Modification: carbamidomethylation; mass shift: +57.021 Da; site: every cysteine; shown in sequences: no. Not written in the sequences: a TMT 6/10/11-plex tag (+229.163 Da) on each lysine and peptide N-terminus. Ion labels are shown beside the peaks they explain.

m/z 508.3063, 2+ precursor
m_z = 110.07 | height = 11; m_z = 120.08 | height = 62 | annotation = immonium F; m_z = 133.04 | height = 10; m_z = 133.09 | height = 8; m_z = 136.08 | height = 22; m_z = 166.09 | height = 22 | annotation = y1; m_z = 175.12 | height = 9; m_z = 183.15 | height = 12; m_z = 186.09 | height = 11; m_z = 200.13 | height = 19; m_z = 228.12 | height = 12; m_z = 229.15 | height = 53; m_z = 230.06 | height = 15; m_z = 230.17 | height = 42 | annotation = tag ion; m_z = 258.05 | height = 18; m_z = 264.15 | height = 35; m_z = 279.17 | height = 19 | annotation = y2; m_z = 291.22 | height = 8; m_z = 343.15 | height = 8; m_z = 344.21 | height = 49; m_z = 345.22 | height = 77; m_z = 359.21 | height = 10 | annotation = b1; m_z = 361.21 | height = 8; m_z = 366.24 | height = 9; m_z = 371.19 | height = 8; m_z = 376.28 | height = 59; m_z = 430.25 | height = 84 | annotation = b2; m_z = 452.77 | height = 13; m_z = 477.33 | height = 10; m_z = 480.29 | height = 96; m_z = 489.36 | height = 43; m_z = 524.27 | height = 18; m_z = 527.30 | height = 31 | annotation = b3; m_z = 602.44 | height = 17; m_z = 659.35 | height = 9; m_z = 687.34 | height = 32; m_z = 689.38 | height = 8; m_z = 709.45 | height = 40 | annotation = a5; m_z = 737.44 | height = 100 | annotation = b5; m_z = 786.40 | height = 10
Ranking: {"EAPPIIF": "95%"}
Molecular formula: C47[13C]4H79N8[15N]O12
Theoretical neutral mass: 1014.5953 Da
Share of listed intensity explained: 36%
Backbone bonds with an ion: 5 of 6
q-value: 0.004
Measured neutral mass: 1014.598 Da
Stretches of unproven order: P4-I5

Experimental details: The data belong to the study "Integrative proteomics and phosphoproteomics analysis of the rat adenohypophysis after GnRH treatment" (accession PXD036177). Organism of origin: Rattus norvegicus. The sample: material: adenohypophysis; multiplexed conditions: negative control and GnRH (gonadorelin) treated. The proteins were cleaved with trypsin. Acquisition details: instrument Q Exactive HF, fragmentation HCD.